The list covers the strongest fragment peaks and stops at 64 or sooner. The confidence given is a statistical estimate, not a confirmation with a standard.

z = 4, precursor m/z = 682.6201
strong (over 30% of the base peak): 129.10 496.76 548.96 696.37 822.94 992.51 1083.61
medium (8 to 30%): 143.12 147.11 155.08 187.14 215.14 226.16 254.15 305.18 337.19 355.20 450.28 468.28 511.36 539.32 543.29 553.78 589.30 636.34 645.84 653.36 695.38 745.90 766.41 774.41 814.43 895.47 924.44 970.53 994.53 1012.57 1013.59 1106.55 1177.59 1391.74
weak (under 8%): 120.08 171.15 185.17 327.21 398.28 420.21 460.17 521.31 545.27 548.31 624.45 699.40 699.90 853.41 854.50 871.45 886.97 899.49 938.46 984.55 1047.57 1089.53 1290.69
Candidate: IKAVVIDDTGAPGVTIANPEAFKDASK (high, 99%)
Formula: C121H199N31O40; Calculated monoisotopic mass: 2726.4491 Da; Error: +0.8 ppm; Share of listed intensity explained: 77%; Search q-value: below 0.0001; Measured neutral mass: 2726.451 Da
Peak identities:
- 147.11: y1
- 305.18: y3
- 420.21: y4
- 548.31: y5
- 695.38: y6
- 766.41: y7
- 992.51: y9
- 496.76: y9 2+
- 1106.55: y10
- 553.78: y10 2+
- 1177.59: y11
- 589.30: y11 2+
- 1290.69: y12
- 645.84: y12 2+
- 696.37: y13 2+
- 745.90: y14 2+
- 774.41: y15 2+
- 822.94: y16 2+
- 548.96: y16 3+
- 886.97: y18 2+
- 511.36: b5
- 624.45: b6
- 854.50: b8
- 1012.57: b10
- 1083.61: b11
- 129.10: y1-H2O
- 1089.53: y10-NH3
- 545.27: y10-NH3 2+
- 814.43: y16-NH3 2+
- 155.08: int. PG
- 187.14: int. TI-CO
- 215.14: int. TI
- 254.15: int. PGV
- 355.20: int. PGVT
- 398.28: int. KAVV
- 468.28: int. PGVTI
- 539.32: int. PGVTIA
- 120.08: imm F

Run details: Conditions of this sample: material: cells; genotype: wild type; treatment: electron donor: methanol; dose: 20 mM; medium: sulfate basal medium with cobalt and vitamin B12; time: mid-exponential phase. Protease for the digest: trypsin. Acquired on Orbitrap Exploris 480 with HCD.